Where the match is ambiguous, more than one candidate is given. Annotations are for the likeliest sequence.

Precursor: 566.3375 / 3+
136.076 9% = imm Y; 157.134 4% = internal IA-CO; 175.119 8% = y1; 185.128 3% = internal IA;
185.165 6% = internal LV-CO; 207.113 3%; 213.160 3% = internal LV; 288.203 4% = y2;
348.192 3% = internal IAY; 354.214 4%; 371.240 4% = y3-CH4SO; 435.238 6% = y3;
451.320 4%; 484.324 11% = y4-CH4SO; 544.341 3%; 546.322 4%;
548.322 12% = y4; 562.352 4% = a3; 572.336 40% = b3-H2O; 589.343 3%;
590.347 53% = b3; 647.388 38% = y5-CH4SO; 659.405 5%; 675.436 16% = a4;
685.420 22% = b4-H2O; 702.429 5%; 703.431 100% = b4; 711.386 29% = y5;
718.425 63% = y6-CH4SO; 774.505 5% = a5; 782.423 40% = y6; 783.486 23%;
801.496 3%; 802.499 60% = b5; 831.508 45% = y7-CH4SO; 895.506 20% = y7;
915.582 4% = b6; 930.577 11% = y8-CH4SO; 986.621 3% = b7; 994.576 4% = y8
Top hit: [TMTpro]-SPTLVIAYLM[Oxidation]LR (confidence 99%)
Modified residues: a TMTpro tag on the N-terminus and oxidation on M10 | Monoisotopic mass: 1695.9918 Da | Matched intensity: 92% | Neutral mass: 1695.991 Da | Order not shown by the fragments: S1-T3

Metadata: This one is from Rattus norvegicus. Experimental condition: material: hippocampus; time: young adult (8 weeks old at start); tmt mix: ethanol gavage and water gavage rats; fraction: 1. The protease used was trypsin. MS/MS acquired on Q Exactive HF.